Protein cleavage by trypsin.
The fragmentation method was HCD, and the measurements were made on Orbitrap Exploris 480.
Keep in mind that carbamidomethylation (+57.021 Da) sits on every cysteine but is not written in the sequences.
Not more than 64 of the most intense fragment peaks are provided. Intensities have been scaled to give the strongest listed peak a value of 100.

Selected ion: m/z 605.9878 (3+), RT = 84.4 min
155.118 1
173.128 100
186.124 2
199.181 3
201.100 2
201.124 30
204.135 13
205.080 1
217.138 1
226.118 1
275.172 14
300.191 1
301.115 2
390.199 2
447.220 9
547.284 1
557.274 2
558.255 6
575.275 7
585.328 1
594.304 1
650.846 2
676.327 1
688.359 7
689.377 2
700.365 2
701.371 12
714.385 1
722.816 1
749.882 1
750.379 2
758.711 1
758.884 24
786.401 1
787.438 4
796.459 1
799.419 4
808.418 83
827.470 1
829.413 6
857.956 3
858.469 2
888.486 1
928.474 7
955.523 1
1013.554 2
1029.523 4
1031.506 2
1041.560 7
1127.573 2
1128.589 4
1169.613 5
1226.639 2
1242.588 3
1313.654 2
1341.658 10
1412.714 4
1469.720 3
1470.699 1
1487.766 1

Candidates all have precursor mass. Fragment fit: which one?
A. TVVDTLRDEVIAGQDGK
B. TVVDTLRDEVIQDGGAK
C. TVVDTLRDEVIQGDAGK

Option C, TVVDTLRDEVIQGDAGK.

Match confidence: firm, 99%
Annotation: 204.135 -> y2; 275.172 -> y3; 390.199 -> y4; 447.220 -> y5; 575.275 -> y6; 688.359 -> y7; 787.438 -> y8; 1031.506 -> y10; 594.304 -> y11++; 650.846 -> y12++; 701.371 -> y13++; 758.884 -> y14++; 808.418 -> y15++; 857.956 -> y16++; 201.124 -> b2; 300.191 -> b3; 1029.523 -> b9; 1128.589 -> b10; 186.124 -> y2-H2O; 557.274 -> y6-H2O; 558.255 -> y6-NH3; 749.882 -> y14-H2O++; 799.419 -> y15-H2O++; 173.128 -> a2; 301.115 -> internal QGD; 750.379 -> y14-H2O++ M+1